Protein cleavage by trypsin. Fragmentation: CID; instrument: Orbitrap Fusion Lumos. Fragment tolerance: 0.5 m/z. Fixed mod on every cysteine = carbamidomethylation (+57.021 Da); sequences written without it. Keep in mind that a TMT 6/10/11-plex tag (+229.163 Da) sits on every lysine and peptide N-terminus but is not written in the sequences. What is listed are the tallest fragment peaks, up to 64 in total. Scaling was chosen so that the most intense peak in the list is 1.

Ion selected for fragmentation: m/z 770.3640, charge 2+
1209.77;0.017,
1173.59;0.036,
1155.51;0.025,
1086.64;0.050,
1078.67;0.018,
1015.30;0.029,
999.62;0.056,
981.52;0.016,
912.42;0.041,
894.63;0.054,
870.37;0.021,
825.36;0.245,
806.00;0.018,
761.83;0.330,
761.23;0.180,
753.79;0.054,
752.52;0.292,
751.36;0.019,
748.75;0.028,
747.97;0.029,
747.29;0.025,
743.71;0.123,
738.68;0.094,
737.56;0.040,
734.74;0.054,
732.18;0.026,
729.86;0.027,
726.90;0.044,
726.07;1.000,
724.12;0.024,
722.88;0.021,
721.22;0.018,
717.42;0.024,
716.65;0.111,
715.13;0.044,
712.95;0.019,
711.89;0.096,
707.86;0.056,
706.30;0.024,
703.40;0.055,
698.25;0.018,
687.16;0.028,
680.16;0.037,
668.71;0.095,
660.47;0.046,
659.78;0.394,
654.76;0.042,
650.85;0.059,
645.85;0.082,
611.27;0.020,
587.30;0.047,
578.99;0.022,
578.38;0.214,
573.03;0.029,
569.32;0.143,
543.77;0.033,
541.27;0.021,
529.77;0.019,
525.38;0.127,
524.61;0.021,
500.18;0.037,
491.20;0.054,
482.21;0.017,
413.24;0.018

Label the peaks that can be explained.
541.27 → y5
525.38 → b3
825.36 → b7
912.42 → b8
999.62 → b9
1086.64 → b10
1173.59 → b11
726.07 → b13(2+)
894.63 → b8-18
981.52 → b9-18
578.38 → b11-18(2+)
761.83 → parent-18(2+)

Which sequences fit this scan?
TGHGGSVSSSSYNA, 99%